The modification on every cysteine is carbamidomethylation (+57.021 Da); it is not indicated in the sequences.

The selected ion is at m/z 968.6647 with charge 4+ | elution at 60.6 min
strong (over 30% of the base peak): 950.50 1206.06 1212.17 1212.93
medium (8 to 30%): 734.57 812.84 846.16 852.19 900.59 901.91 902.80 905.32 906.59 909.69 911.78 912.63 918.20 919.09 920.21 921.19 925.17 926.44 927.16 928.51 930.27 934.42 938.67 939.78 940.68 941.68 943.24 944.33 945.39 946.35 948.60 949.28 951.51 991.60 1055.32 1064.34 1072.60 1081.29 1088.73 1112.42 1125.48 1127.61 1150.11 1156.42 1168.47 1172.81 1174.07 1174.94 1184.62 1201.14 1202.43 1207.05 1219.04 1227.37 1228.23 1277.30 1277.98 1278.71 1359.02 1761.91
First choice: GFGSFRFPSGNQGGAGPSQGSGGGTGGSVYTEDNDDDLYG [low]
Assignments: 734.57 b15^2, 919.09 b19^2, 926.44 y8, 1055.32 y9, 1156.42 y10, 1277.30 b29^2

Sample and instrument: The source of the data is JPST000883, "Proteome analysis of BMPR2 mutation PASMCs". Species: Mus musculus. Recorded for this sample: material: pulmonary artery smooth muscle cells; treatment: hypoxia. Digest: trypsin. Source instrument: Orbitrap Fusion ETD. The fragment scans are low resolution (about ±0.5 m/z).